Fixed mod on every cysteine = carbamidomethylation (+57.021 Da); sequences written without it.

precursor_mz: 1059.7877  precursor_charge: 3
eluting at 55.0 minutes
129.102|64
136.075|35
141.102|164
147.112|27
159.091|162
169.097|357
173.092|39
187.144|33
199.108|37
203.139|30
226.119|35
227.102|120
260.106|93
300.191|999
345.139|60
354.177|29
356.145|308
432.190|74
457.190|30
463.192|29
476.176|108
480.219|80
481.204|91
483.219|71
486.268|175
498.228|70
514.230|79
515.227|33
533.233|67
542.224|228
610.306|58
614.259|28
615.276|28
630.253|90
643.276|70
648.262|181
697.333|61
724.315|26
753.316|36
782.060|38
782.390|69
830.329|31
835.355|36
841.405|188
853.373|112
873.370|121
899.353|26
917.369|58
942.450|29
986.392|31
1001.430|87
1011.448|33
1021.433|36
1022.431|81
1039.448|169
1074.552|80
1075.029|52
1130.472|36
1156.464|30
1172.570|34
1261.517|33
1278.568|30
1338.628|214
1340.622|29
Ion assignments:
* 203.14 = y2
* 300.19 = y3
* 486.27 = y4
* 841.41 = y7
* 942.45 = y8
* 1338.63 = y13
* 173.09 = b2
* 432.19 = b4
* 533.23 = b5
* 648.26 = b6
* 873.37 = b9
* 1001.43 = b10
* 1130.47 = b11
* 1261.52 = b12
* 515.23 = b5-H2O
* 630.25 = b6-H2O
* 141.10 = int(PA-CO)
* 169.10 = int(PA)
* 199.11 = int(TP)
* 226.12 = int(PGA)
* 227.10 = int(PE)
* 260.11 = int(MQ)
* 345.14 = int(QTD)
* 354.18 = int(PGAQ)
* 356.15 = int(PEE)
* 457.19 = int(TPEE)
* 476.18 = int(MQTD)
* 483.22 = int(PGAQE)
* 498.23 = int(PGNGAT)
* 542.22 = int(PEEW)
* 614.26 = int(PGAQEM)
* 159.09 = imm W
Putative peptide: TAMQTDPGAQEMSESSSTPGNGATPEEWPAL (90%)
Mods: none; Calculated monoisotopic mass: 3176.3550 Da; Bonds covered: 14 of 30; From protein: Ephexin-1 (NGEF, Q8N5V2); Precursor neutral mass: 3176.341 Da; Order not shown by the fragments: T1-A2, M3-Q4, P7-A9, S13-T18, P19-A23, P25-E27, A30-L31

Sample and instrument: organism=Homo sapiens. Fragmentation method: HCD.